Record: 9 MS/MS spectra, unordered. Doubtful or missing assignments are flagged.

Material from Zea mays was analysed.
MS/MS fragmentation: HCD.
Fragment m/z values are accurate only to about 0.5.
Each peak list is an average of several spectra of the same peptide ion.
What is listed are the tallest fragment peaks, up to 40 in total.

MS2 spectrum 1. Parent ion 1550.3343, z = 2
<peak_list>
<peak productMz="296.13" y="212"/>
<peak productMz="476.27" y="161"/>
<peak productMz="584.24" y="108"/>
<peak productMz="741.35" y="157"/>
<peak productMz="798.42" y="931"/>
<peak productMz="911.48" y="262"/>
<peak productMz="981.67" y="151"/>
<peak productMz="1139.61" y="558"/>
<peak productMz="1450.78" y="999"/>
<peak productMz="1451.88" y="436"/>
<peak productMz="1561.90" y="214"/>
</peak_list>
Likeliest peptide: ILFGGSAIESEGNFVQPTIVEITPSAPVVK
Certainty: 60%
Not ruled out: something unlisted (40%)
Marked peaks:
- 741.35: b8-H2O
- 798.42: y8
- 911.48: y9
- 1139.61: y11
- 1450.78: y14
- 1451.88: y14 isotope
- 1561.90: y15-NH3

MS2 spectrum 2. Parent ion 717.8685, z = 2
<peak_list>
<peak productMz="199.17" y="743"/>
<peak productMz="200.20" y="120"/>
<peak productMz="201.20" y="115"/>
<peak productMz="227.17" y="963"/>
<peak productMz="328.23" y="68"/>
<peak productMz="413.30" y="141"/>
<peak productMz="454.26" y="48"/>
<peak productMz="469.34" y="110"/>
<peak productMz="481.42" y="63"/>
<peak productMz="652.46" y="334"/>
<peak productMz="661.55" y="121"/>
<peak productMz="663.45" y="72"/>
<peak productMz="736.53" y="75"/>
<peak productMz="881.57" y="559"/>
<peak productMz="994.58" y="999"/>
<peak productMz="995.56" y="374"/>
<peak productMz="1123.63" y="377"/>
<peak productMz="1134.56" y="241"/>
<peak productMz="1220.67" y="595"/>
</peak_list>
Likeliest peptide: ITPENPMAISYAK
Certainty: 90%
Theoretical neutral mass: 1433.7225 Da
Order not shown by the fragments: N5-M7, A8-K13
Marked peaks:
- 413.30: a4
- 652.46: y6
- 661.55: y12 2+
- 994.58: y9
- 995.56: y9 isotope
- 1123.63: y10
- 1220.67: y11

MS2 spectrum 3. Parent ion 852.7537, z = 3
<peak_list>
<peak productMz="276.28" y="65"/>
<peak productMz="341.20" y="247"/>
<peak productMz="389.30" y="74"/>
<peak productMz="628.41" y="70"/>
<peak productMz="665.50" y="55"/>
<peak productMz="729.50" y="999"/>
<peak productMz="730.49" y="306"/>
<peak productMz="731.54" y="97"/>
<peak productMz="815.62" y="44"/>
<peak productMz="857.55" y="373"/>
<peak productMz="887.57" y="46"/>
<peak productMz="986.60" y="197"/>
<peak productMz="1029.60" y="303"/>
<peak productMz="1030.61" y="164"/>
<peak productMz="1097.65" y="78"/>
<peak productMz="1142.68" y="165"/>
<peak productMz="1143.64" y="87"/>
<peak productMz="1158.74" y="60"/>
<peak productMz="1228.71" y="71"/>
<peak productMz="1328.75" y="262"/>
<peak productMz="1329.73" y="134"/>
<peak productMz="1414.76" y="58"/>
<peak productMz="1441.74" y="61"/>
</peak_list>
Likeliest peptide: KAENPSPAYALGEIEEGAPGADIEK
Certainty: 90%
Theoretical neutral mass: 2555.2391 Da
Order not shown by the fragments: K1-A10, G12-E13, G17-A18, P19-D22, E24-K25
Marked peaks:
- 276.28: y2
- 389.30: y3
- 729.50: y7
- 730.49: y7 isotope
- 857.55: y9
- 986.60: y10
- 1029.60: b10
- 1030.61: b10 isotope
- 1097.65: y11-H2O
- 1142.68: b11
- 1143.64: b11 isotope
- 1228.71: y12
- 1328.75: b13
- 1329.73: b13 isotope
- 1414.76: y14
- 1441.74: b14

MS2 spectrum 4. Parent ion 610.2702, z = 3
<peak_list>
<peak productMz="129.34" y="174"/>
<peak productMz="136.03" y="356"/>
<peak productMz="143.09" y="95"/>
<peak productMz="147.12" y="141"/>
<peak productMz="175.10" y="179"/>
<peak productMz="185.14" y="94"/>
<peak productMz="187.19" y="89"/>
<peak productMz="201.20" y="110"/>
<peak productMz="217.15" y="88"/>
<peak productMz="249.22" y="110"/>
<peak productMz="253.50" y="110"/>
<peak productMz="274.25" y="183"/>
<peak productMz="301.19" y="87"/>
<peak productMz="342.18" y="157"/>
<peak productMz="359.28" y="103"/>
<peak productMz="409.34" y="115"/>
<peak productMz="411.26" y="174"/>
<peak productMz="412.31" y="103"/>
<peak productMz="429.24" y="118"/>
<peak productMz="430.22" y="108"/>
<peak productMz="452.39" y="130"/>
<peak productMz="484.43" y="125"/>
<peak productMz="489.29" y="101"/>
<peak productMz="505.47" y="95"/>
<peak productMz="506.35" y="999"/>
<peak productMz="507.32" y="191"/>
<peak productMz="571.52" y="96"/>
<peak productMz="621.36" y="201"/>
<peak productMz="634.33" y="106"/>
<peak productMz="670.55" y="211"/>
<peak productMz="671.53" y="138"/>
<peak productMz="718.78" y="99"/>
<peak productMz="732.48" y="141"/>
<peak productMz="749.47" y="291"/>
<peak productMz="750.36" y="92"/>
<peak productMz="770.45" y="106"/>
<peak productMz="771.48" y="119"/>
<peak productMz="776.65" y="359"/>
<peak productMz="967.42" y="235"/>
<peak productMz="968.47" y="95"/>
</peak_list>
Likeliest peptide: FGHYEM[Oxidation]EGLQDPFSR
Certainty: 99%
Theoretical neutral mass: 1827.7886 Da
Order not shown by the fragments: F1-H3, Y4-E5, M6-G8, F13-S14
Marked peaks:
- 136.03: immonium Y
- 175.10: y1
- 187.19: b2-H2O
- 342.18: b3
- 409.34: y3
- 484.43: b8 2+
- 489.29: y4-NH3
- 506.35: y4
- 507.32: y4 isotope
- 621.36: y5
- 634.33: b5
- 749.47: y6
- 750.36: y6 isotope
- 967.42: b8
- 968.47: b8 isotope

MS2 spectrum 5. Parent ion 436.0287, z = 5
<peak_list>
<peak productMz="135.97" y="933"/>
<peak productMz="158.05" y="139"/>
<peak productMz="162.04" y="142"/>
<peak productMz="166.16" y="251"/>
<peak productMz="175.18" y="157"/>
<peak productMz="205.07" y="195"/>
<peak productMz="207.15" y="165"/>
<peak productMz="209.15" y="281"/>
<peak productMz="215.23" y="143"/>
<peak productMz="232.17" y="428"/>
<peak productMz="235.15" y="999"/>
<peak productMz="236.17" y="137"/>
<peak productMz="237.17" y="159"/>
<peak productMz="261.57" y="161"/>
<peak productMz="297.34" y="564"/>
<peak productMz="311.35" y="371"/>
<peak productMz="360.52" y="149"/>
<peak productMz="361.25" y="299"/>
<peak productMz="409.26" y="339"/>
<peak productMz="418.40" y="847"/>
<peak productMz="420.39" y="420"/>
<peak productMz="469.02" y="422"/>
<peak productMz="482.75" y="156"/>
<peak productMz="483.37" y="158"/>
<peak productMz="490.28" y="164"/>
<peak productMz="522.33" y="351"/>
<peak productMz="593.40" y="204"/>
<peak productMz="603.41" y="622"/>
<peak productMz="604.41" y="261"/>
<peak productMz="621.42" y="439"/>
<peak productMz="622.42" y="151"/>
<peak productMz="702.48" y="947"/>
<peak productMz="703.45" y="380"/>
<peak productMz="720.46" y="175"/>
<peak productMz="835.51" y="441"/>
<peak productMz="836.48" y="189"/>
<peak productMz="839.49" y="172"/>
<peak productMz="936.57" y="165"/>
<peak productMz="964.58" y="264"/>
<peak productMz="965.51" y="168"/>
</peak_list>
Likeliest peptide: HRDLVVDEYLPHVLEEGR
Certainty: 99%
Theoretical neutral mass: 2175.1073 Da
Order not shown by the fragments: H1-D3, Y9-L10
Marked peaks:
- 135.97: immonium Y
- 175.18: y1
- 205.07: b3 2+
- 215.23: y2-NH3
- 232.17: y2
- 311.35: b5 2+
- 361.25: y3
- 409.26: b3
- 418.40: b7 2+
- 420.39: y7 2+
- 469.02: y8 2+
- 482.75: b8 2+
- 490.28: y4
- 522.33: b4
- 593.40: a5
- 603.41: y5
- 621.42: b5
- 622.42: b5 isotope
- 702.48: y6
- 703.45: y6 isotope
- 720.46: b6
- 835.51: b7
- 836.48: b7 isotope
- 839.49: y7
- 936.57: y8
- 964.58: b8
- 965.51: b8 isotope

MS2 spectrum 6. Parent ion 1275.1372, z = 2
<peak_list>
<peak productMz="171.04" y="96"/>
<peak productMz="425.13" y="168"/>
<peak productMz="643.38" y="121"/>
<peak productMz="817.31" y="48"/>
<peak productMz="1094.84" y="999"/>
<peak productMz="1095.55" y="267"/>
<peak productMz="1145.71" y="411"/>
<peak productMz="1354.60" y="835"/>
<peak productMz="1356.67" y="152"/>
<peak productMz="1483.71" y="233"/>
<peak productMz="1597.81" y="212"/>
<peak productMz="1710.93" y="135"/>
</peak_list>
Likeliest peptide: FITPSPPVLDQPLTNYNQDAYR
Certainty: 60%
Not ruled out: something unlisted (40%)
Marked peaks:
- 643.38: b6
- 1094.84: y19 2+
- 1354.60: y11
- 1597.81: y13
- 1710.93: y14

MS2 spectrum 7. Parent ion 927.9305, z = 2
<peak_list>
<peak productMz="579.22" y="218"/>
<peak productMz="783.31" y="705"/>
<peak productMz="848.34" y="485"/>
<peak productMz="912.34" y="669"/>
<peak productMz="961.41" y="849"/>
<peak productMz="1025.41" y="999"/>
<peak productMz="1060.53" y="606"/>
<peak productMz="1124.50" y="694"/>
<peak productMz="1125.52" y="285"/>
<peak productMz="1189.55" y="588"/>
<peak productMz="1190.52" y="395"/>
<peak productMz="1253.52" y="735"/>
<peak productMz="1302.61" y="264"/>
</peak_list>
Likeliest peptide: GTENSLEVLEGM[Oxidation]QFER
Certainty: 90%
Theoretical neutral mass: 1853.8465 Da
Order not shown by the fragments: G1-L6, G11-M12, Q13-R16
Marked peaks:
- 579.22: y4
- 783.31: y6
- 912.34: y7
- 1025.41: y8
- 1124.50: y9
- 1125.52: y9 isotope
- 1253.52: y10

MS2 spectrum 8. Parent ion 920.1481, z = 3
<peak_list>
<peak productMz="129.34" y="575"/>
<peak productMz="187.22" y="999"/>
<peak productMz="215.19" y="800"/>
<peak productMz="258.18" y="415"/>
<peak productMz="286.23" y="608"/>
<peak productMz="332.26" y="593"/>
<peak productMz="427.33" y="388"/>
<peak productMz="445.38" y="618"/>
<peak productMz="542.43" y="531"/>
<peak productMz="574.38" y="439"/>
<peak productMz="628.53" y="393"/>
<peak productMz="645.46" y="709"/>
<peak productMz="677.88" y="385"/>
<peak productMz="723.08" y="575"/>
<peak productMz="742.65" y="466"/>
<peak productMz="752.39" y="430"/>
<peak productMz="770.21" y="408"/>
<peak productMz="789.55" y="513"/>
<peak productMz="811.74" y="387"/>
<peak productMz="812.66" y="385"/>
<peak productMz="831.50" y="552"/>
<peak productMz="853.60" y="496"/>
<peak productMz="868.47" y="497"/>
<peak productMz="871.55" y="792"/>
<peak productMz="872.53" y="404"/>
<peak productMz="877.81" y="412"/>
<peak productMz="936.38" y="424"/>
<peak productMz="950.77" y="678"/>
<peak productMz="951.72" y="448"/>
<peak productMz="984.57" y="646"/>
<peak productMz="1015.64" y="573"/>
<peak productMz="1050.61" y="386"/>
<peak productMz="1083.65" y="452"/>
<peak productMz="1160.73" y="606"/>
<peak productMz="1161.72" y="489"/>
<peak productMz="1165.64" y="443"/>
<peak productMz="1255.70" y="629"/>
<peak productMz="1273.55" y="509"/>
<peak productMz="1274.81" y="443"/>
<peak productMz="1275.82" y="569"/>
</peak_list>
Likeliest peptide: HVIYGATEIVN[Deamidated]GVEFIEQLAELGQK
Certainty: 99%
Theoretical neutral mass: 2757.4225 Da
Order not shown by the fragments: H1-E8, N11-G12, F15-I16, E17-L19, G23-K25
Marked peaks:
- 332.26: y3
- 427.33: y4-H2O
- 445.38: y4
- 542.43: b10 2+ or a5
- 574.38: y5
- 628.53: b12 2+
- 645.46: y6
- 677.88: b13 2+
- 742.65: b14 2+
- 752.39: y13 2+
- 871.55: b8
- 984.57: b9
- 1015.64: y9
- 1083.65: b10
- 1255.70: b12
- 1275.82: y11

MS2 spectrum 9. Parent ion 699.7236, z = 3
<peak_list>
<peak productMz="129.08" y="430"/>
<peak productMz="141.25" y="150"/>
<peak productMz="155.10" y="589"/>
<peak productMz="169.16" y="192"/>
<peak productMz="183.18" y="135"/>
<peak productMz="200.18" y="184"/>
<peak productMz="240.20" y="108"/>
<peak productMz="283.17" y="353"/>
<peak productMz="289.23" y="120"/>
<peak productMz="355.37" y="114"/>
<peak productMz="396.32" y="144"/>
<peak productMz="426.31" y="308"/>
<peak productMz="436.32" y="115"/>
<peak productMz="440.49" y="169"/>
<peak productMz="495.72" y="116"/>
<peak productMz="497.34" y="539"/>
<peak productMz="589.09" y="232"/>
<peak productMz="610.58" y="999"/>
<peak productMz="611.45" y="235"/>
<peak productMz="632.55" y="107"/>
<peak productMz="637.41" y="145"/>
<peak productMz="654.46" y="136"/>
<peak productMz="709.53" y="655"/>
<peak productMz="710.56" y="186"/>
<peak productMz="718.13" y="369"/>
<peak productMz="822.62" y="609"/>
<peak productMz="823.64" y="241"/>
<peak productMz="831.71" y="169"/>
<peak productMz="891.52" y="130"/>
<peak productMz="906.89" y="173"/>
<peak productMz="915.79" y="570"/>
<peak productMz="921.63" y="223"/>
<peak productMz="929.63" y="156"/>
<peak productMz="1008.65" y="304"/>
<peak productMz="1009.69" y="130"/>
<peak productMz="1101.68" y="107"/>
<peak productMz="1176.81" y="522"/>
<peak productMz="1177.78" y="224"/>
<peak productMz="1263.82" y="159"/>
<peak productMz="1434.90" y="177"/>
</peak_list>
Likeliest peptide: GPIPANLGNSPASVLVLAHNR
Certainty: 99%
Theoretical neutral mass: 2096.1491 Da
Order not shown by the fragments: G1-P2, N6-L7, G8-N9, P11-A12, S13-V14, N20-R21
Marked peaks:
- 155.10: b2
- 183.18: b4 2+
- 240.20: a3
- 289.23: y2
- 355.37: y6 2+
- 426.31: y3
- 436.32: b5
- 497.34: y4
- 589.09: y11 2+ or b13 2+
- 610.58: y5
- 611.45: y5 isotope
- 632.55: y12 2+
- 709.53: y6
- 710.56: y6 isotope
- 718.13: y14 2+
- 822.62: y7
- 823.64: y7 isotope
- 831.71: y16 2+
- 915.79: y18 2+
- 921.63: y8 or b10
- 1008.65: y9
- 1009.69: y9 isotope
- 1176.81: y11
- 1177.78: y11 isotope
- 1263.82: y12
- 1434.90: y14